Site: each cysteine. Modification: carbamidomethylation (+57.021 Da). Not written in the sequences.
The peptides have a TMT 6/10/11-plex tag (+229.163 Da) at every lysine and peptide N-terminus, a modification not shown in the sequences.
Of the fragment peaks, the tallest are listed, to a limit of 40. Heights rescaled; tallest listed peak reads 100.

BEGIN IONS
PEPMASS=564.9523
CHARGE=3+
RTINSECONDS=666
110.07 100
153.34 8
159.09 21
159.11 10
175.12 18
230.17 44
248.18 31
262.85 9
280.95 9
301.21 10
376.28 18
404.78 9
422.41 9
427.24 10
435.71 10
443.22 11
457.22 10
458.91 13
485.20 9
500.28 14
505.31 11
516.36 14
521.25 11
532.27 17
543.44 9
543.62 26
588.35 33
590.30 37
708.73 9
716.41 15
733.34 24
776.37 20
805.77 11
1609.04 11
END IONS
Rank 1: DSASWHQM[+15.9949]EK
Confidence: 99%
Formula: C67[13C]8H115N17[15N]2O23S
Explained intensity: 56%
Cleavages seen: 6 of 9
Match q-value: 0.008
Protein: Inositol polyphosphate 5-phosphatase OCRL (OCRL, A0A8V0YRC1)
Residues: 155-164
Precursor neutral mass: 1691.835 Da
Ions assigned: [(110.07, "Imm-H"), (159.09, "Imm-W"), (230.17, "whole tag"), (376.28, "y1+"), (457.22, "b6++"), (505.31, "y2+"), (521.25, "b7++"), (543.62, "precursor-CH4SO+++"), (588.35, "y3-CH4SO+"), (590.30, "b4+"), (716.41, "y4-CH4SO+"), (776.37, "b5+")]

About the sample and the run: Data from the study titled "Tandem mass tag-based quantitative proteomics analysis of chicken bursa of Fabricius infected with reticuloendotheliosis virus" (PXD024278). Derived from Gallus gallus. Recorded for this sample: strain: specific-pathogen-free chicken; material: bursa of Fabricius; fraction: 5. Cleaved with trypsin. Peptides were fragmented with HCD and the spectra were recorded on Q Exactive Plus.